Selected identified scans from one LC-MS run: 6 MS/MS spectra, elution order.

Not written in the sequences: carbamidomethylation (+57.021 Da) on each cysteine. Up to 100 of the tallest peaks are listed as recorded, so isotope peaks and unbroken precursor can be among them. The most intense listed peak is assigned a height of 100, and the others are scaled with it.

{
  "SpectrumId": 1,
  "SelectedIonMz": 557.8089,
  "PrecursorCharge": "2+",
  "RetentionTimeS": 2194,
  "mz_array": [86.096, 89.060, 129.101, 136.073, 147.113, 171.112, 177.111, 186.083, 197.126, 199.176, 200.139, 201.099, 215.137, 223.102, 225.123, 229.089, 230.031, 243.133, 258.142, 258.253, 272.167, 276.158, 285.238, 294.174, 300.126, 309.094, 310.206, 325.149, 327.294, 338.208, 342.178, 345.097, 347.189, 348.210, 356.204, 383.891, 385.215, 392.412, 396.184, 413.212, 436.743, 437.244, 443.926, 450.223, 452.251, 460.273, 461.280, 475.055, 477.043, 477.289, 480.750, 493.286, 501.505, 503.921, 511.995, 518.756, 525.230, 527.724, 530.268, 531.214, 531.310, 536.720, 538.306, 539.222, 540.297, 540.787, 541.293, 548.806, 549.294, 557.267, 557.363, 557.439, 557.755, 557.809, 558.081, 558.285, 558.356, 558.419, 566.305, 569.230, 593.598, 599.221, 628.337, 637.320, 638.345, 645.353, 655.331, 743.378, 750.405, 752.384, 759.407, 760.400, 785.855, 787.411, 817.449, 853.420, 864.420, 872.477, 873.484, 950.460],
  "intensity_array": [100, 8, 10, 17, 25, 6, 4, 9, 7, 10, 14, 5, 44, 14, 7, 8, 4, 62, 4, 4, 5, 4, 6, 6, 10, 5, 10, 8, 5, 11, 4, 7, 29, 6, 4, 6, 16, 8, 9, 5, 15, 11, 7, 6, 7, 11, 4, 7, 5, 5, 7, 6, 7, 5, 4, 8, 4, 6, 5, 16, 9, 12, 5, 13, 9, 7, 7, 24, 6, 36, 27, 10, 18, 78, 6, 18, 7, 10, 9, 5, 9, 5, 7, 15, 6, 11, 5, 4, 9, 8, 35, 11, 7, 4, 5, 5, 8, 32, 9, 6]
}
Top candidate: ELINNAIAEK
Confidence in the match: 0.99
Interpreted peaks:
y1: 147.11
y2: 276.16
y3: 347.19
y4: 460.27
y5: 531.31
y6: 645.35
y8: 872.48
y8++: 436.74
y9++: 493.29
b2: 243.13
b6: 655.33
y1-H2O: 129.10
y2-H2O: 258.14
b2-H2O: 225.12
b3-H2O: 338.21
b4-H2O: 452.25
b6-H2O: 637.32
b7-H2O: 750.41
a2: 215.14
p-H2O++: 548.81
p-NH3++: 549.29
p++: 557.81
int(NN-CO): 201.10
int(NN): 229.09
int(NNA): 300.13
int(INN): 342.18
int(INNA): 413.21
imm. L/I: 86.10
y8++ M+1: 437.24
y4 M+1: 461.28
y8 M+1: 873.48

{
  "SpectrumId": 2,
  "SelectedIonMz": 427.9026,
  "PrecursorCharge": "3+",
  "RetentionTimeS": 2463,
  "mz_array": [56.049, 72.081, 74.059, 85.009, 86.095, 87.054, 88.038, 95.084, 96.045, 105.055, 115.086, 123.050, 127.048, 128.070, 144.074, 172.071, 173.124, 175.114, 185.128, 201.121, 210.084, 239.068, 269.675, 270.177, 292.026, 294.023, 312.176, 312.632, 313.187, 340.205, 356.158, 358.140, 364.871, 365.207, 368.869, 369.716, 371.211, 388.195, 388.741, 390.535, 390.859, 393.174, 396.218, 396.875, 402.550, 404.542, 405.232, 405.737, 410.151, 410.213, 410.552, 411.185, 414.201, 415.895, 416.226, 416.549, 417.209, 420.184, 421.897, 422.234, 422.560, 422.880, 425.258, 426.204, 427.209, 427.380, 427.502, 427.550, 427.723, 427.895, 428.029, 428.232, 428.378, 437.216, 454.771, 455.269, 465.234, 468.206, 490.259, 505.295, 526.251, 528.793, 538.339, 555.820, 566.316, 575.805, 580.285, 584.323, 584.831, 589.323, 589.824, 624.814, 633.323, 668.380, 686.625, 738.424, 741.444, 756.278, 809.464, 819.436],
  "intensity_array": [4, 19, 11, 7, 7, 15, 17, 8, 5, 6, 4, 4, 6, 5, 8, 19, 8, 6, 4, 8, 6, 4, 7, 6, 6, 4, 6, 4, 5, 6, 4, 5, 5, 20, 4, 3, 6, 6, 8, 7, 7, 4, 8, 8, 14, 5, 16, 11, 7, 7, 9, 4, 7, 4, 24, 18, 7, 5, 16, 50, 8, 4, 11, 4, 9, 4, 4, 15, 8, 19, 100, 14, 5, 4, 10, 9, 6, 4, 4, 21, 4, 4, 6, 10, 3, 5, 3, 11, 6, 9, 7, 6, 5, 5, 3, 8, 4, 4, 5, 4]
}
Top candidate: NGTTVAAELIHR
Confidence in the match: 0.99
Interpreted peaks:
y2: 312.18
y3: 425.26
y4: 538.34
y4++: 269.68
y6: 738.42
y6++: 369.72
y7: 809.46
y7++: 405.23
y8++: 454.77
y9++: 505.30
y10++: 555.82
y11++: 584.32
b2: 172.07
y11-NH3++: 575.81
b4-H2O: 356.16
b6-H2O: 526.25
a1: 87.05
a2: 144.07
p-H2O+++: 421.90
p-NH3+++: 422.23
imm. V: 72.08
imm. T: 74.06
imm. L/I: 86.10
y7++ M+1: 405.74
y8++ M+1: 455.27

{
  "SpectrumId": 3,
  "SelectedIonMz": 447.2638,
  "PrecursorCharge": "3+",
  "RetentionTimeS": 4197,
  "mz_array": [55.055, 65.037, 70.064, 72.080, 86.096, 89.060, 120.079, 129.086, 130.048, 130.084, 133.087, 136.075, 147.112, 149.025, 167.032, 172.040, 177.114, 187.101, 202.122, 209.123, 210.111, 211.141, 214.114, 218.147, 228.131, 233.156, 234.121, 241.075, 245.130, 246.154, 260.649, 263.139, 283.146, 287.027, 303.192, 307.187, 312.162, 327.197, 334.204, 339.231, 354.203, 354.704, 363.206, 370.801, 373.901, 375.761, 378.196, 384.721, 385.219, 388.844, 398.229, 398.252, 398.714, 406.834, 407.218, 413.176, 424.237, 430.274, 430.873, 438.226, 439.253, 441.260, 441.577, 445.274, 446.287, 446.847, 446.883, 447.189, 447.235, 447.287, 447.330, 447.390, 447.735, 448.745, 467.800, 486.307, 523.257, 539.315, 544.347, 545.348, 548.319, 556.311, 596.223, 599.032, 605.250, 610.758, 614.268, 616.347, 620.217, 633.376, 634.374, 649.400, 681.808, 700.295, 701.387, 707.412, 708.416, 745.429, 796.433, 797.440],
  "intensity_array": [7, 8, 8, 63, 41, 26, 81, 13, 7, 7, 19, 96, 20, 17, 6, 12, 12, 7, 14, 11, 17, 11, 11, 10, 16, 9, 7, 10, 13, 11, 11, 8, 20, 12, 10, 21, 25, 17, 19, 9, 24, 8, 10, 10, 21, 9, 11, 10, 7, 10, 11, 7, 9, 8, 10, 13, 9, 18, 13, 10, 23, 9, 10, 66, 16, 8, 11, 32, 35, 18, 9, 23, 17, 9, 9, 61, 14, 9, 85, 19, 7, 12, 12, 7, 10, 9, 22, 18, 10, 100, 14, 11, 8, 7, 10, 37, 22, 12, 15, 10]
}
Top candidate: KPLFFYVNLAK
Confidence in the match: 0.99
Interpreted peaks:
y1: 147.11
y2: 218.15
y4: 445.27
y5: 544.35
y6: 707.41
y6++: 354.20
b3: 339.23
b4: 486.31
b5: 633.38
b6: 796.43
b6++: 398.71
y1-NH3: 130.08
b5-NH3: 616.35
b7-H2O++: 439.25
p-H2O+++: 441.26
int(NL): 228.13
int(YV): 263.14
imm. P: 70.06
imm. V: 72.08
imm. L/I: 86.10
imm. F: 120.08
imm. Y: 136.08
y6++ M+1: 354.70
y5 M+1: 545.35
b5 M+1: 634.37
y6 M+1: 708.42
b6 M+1: 797.44

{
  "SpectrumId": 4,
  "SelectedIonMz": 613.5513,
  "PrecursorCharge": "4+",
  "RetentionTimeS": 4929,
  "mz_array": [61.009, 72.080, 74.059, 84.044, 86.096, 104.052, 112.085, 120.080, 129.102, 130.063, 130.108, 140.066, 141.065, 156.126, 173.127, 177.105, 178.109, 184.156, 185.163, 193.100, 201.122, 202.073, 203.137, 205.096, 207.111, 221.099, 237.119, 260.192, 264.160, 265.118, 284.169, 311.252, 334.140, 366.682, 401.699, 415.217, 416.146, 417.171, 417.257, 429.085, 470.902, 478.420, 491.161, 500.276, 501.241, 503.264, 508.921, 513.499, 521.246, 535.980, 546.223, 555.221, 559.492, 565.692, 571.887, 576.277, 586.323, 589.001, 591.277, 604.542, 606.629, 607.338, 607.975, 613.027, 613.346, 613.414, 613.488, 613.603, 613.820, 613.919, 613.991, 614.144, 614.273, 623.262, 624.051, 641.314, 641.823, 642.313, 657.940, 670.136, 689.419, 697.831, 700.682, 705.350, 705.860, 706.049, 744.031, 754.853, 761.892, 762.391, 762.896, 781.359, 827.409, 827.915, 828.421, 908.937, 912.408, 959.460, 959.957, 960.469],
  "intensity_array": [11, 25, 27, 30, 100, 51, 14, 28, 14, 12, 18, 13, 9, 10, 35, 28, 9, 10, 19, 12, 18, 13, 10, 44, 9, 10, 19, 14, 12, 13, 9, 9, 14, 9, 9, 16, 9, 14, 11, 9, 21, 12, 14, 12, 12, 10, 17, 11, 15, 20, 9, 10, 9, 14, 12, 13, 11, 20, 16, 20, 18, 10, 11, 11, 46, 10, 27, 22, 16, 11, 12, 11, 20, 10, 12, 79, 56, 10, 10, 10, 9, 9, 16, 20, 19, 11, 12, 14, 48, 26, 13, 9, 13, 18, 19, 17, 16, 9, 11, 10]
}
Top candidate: GFETVTYMLQGAITHQDFAGHK
Confidence in the match: 0.99
Interpreted peaks:
y1++: 74.06
y2: 284.17
y7++: 401.70
y12++: 641.31
y13++: 705.35
y14++: 761.89
y15++: 827.41
y16++: 908.94
y17++: 959.46
b2: 205.10
b3: 334.14
y1-H2O: 129.10
b4-H2O: 417.17
a2: 177.11
imm. V: 72.08
imm. E-H2O: 84.04
imm. L/I: 86.10
imm. M: 104.05
imm. F: 120.08
a2 M+1: 178.11
y14++ M+1: 762.39
y14++ M+2: 762.90
y15++ M+1: 827.92
y15++ M+2: 828.42
y17++ M+1: 959.96

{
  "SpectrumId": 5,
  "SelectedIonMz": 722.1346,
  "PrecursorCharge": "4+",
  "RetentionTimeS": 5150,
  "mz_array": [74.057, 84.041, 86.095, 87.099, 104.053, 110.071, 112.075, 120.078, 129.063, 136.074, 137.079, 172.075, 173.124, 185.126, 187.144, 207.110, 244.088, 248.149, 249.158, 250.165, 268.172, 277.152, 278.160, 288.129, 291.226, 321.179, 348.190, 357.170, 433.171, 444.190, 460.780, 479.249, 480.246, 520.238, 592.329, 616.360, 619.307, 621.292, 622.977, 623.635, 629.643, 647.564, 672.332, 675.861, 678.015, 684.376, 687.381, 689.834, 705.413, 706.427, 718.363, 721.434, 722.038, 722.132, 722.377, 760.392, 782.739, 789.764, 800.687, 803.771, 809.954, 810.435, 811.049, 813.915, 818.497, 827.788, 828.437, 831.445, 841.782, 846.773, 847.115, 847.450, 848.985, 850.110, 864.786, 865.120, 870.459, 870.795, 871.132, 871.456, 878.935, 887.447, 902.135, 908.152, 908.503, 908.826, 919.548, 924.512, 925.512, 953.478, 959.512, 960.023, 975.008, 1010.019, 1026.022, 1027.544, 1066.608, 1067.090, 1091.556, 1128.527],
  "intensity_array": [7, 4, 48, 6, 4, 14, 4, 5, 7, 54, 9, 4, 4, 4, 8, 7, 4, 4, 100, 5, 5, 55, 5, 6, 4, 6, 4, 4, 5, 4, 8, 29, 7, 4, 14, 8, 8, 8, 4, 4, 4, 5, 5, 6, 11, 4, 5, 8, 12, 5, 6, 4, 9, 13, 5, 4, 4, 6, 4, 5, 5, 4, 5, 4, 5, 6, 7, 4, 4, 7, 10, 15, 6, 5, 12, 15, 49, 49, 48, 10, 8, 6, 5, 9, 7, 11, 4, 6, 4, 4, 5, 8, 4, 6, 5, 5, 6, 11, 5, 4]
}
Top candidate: YLAGDSFTLADLHHLPNTTLLLGTSSK
Confidence in the match: 0.99
Interpreted peaks:
y3: 321.18
y5: 479.25
y6: 592.33
y7: 705.41
y8: 818.50
y9: 919.55
y12++: 616.36
y15++: 809.95
y18++: 959.51
y20++: 1066.61
y24+++: 846.77
y25+++: 870.46
y26+++: 908.15
b2: 277.15
b3: 348.19
b5: 520.24
a2: 249.16
p++++: 722.13
imm. L/I: 86.10
imm. H: 110.07
imm. F: 120.08
imm. Y: 136.07
imm. L/I M+1: 87.10
imm. Y M+1: 137.08
p++++ M+1: 722.38
y24+++ M+1: 847.12
y24+++ M+2: 847.45
y25+++ M+1: 870.80
y25+++ M+2: 871.13

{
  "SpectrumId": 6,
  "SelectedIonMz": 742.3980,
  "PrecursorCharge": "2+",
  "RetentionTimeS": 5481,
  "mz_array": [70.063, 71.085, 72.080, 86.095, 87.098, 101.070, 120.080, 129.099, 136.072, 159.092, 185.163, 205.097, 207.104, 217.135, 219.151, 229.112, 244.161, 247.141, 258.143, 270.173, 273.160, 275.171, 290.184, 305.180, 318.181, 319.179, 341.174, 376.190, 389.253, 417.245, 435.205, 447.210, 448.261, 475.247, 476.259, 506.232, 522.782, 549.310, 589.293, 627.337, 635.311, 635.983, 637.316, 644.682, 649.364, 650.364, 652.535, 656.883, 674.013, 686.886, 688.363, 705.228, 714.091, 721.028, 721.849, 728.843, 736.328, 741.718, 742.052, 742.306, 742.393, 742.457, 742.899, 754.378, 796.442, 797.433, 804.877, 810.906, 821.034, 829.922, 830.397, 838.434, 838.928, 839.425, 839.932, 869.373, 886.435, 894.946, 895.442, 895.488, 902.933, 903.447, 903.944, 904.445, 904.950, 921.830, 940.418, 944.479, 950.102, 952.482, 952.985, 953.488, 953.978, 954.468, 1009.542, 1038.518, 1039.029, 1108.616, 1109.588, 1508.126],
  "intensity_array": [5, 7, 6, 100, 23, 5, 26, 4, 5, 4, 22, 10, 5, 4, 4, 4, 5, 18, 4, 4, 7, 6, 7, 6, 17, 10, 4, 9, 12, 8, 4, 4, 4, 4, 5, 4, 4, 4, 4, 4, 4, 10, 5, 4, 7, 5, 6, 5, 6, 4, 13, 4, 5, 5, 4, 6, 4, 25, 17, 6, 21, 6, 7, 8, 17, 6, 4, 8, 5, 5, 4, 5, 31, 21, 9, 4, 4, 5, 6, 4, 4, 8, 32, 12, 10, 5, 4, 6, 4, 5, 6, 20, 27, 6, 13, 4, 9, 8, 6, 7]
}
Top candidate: VFEVNVFGGFLGAK
Confidence in the match: 0.90
Interpreted peaks:
y3: 275.17
y7: 649.36
y8: 796.44
y9: 895.49
y9++: 448.26
y10: 1009.54
y11: 1108.62
b2: 247.14
b3: 376.19
b4: 475.25
b5: 589.29
b6: 688.36
y3-NH3: 258.14
a2: 219.15
p++: 742.39
int(GFL): 318.18
imm. V: 72.08
imm. L/I: 86.10
imm. F: 120.08
imm. L/I M+1: 87.10
y7 M+1: 650.36
p++ M+1: 742.90

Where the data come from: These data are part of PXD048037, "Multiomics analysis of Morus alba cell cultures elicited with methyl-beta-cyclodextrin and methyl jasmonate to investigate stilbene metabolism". The specimen is from Morus alba. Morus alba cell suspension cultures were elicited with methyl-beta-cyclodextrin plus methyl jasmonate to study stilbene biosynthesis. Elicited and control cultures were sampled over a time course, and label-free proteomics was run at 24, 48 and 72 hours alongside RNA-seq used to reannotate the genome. Experimental condition: material: suspension culture cells; extract: total protein, phenol extraction, tryptic digest. Enzyme used for proteolysis: trypsin. Run on 6550 iFunnel Q-TOF LC/MS, fragmented with CID.